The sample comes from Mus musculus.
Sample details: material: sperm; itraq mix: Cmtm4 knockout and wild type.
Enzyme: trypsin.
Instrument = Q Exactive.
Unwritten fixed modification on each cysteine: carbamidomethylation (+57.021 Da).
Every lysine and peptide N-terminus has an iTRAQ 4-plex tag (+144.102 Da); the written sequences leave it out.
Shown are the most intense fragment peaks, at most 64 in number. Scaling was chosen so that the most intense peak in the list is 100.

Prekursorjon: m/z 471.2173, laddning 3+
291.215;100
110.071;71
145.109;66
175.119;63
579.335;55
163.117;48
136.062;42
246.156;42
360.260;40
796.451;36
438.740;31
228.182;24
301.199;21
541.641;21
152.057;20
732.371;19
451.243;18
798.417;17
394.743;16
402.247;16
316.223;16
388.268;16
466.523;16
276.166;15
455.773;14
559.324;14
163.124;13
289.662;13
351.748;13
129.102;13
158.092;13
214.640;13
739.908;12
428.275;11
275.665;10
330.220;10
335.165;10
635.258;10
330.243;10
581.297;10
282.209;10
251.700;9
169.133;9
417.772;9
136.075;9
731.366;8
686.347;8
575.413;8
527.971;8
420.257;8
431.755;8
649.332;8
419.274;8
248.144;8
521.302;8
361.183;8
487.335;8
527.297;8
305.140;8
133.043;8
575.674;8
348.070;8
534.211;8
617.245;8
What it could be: {"DCNTMM[Oxidation]AHK": "65%", "DCNTM[Oxidation]MAHK": "25%"}
Source protein: Inactive ribonuclease-like protein 10 (Rnase10, Q9D5A9)
Position in protein: 112-120
Protein's organism: Mus musculus
Peak identities, assuming the first:
m/z 110.071: immonium H
m/z 133.043: immonium C(cam)
m/z 145.109: tag ion
m/z 214.640: y2²⁺
m/z 291.215: y1
m/z 428.275: y2
m/z 534.211: b3
m/z 617.245: b4-H2O
m/z 635.258: b4